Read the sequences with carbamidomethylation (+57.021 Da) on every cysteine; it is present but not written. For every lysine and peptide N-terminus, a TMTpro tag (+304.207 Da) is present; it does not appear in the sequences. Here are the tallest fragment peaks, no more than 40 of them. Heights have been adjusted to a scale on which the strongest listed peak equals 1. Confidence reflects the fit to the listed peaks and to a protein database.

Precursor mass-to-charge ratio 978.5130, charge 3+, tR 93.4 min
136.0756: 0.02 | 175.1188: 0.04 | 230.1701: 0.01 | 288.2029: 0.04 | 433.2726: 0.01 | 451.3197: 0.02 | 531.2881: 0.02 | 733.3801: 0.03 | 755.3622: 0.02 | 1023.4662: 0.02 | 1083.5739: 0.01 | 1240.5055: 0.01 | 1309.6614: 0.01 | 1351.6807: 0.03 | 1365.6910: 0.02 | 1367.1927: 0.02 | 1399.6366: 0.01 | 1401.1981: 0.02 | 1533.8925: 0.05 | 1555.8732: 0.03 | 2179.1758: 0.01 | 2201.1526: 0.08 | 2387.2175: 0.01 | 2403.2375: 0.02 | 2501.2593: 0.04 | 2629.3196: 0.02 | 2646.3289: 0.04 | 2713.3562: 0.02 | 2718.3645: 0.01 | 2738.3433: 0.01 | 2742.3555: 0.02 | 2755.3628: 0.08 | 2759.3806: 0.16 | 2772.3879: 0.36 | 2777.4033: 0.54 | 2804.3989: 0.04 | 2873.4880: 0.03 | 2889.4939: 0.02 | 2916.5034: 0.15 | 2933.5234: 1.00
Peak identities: 175.1188 [y1]; 288.2029 [y2]; 531.2881 [y4]; 1533.8925 [y10]; 2201.1526 [y16]; 2387.2175 [y18]; 2501.2593 [y19]; 433.2726 [b1]; 733.3801 [b4]; 2403.2375 [b16]; 2646.3289 [b18]; 2629.3196 [b18-NH3]; 2933.5234 [precursor]
Sequences that fit:
#1 QNADISAMQDTINKLENELR, carrying a sodium ion in place of a proton (+21.982 Da) at an undetermined site [0.40]

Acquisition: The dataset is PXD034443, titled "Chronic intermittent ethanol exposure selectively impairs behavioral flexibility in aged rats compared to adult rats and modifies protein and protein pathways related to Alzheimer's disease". Taxonomy: Rattus norvegicus. Sample conditions: material: hippocampus; time: young adult (8 weeks old at start); tmt mix: ethanol gavage and water gavage rats; fraction: 24. Proteolysis was carried out with trypsin. Spectrometer: Q Exactive HF.